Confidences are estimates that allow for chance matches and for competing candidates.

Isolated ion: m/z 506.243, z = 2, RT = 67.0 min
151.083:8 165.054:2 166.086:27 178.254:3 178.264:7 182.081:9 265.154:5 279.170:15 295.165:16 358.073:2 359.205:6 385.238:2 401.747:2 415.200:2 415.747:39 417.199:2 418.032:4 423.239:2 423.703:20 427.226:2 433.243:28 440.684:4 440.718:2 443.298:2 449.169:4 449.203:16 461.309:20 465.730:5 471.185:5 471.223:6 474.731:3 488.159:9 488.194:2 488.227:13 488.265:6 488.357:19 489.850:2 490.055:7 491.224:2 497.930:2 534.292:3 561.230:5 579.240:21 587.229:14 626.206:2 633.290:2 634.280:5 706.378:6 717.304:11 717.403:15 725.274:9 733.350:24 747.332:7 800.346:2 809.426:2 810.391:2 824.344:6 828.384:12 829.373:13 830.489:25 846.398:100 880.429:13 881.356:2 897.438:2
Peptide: EFNSTPAVF, high
PTMs: none; Elemental formula: C47H66N10O15; Calculated monoisotopic mass: 1010.4709 Da; Cleavages seen: 4 of 8; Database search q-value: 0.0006; From protein: Nardilysin (NRDC, O43847); Protein positions: 783-791; Taxon: Homo sapiens; Precursor neutral mass: 1010.471 Da
Fragment matches: 846.398 [b8]; 433.243 [y4]; 166.086 [y1]; 579.240 [b5]; 829.373 [b8-NH3]; 828.384 [b8-H2O]; 747.332 [b7]; 561.230 [b5-H2O]; 265.154 [y2]; 534.292 [y5]

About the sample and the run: Derived from Homo sapiens. Recorded for this sample: material: brain tumor tissue; clinical group: medulloblastoma; extract: HLA class I immunoprecipitation (W6/32). The peptides were analyzed without enzymatic digestion. The instrument in this experiment was Orbitrap Fusion Lumos; ions were fragmented by CID.